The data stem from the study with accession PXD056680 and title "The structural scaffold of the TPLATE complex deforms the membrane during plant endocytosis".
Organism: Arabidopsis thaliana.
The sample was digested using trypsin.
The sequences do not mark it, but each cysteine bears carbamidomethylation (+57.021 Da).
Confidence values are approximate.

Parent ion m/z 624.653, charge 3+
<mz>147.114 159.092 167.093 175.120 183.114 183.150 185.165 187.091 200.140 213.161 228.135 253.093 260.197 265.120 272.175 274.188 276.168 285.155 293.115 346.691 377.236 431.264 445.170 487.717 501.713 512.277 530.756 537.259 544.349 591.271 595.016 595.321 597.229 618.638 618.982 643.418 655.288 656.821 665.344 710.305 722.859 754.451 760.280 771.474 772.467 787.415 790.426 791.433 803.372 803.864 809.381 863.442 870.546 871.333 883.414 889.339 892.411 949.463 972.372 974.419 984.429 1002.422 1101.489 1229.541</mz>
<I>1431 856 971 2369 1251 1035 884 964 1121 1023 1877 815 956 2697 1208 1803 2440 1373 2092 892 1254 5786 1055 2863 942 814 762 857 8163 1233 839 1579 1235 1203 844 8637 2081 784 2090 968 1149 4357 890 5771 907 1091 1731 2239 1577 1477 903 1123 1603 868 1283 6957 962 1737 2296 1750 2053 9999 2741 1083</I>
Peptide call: YESQHDEIVQVIGNLK
Probability correct: 99%
Chemical formula: C82H130N22O28
Calculated mass: 1870.9425 Da
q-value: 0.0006
Order taken from the database: Y1-E2, S3-E7, G13-N14
Ions assigned: 147.11 = y1, 185.17 = int. IV-CO, 200.14 = int. VQ-CO, 213.16 = int. IV, 228.14 = int. VQ, 253.09 = int. HD, 260.20 = y2, 265.12 = a2, 285.16 = int. IGN, 293.12 = b2, 431.26 = y4, 445.17 = b7 2+, 501.71 = b8 2+, 544.35 = y5, 618.98 = parent-NH3 3+, 643.42 = y6, 754.45 = y7-NH3, 771.47 = y7, 790.43 = y14 2+, 863.44 = b15 2+, 870.55 = y8, 871.33 = b7-H2O, 889.34 = b7, 1002.42 = b8, 1101.49 = b9, 1229.54 = b10